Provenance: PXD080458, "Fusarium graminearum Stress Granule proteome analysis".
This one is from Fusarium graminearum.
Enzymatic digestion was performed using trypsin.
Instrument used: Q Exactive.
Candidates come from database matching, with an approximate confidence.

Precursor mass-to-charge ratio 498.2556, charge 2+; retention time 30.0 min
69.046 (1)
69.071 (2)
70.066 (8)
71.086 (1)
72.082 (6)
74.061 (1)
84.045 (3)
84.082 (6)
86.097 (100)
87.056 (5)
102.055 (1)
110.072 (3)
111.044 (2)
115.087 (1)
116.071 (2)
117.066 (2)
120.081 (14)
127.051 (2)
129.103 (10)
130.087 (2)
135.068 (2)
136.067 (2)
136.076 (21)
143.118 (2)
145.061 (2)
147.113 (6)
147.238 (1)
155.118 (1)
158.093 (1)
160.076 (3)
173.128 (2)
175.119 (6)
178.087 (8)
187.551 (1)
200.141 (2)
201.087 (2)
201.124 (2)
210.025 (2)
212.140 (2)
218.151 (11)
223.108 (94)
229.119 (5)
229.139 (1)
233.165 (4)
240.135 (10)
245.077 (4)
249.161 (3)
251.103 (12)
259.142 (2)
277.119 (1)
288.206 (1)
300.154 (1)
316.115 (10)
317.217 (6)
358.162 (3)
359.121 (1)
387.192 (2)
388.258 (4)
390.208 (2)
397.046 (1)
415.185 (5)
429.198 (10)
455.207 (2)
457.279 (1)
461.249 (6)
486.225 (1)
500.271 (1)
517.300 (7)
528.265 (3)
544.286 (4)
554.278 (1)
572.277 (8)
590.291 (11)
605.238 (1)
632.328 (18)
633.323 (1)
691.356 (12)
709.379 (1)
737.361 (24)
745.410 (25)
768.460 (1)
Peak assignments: 147.11 y1 +K | 218.15 y2 +A | 317.22 y3 +V | 388.26 y4 +A | 517.30 y5 +E | 632.33 y6 +D | 745.41 y7 +L | 251.10 b2 +SY | 129.10 y1-H2O | 130.09 y1-NH3 | 200.14 y2-H2O | 201.12 y2-NH3 | 500.27 y5-NH3 | 223.11 a2 | 201.09 int. EA | 229.12 int. LD | 245.08 int. DE | 300.15 int. EAV | 316.12 int. DEA | 358.16 int. LDE | 415.19 int. DEAV | 429.20 int. LDEA | 72.08 imm(V) | 84.05 imm(E-H2O) | 84.08 imm(K-NH3) | 86.10 imm(L/I) | 102.06 imm(E) | 136.08 imm(Y)
Likeliest peptide: SYLDEAVAK, near certain
PTMs: none
Elemental formula: C44H70N10O16
Error: -0.5 ppm
Intensity explained: 67%
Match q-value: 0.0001
Residues whose order the peaks leave open: S1-Y2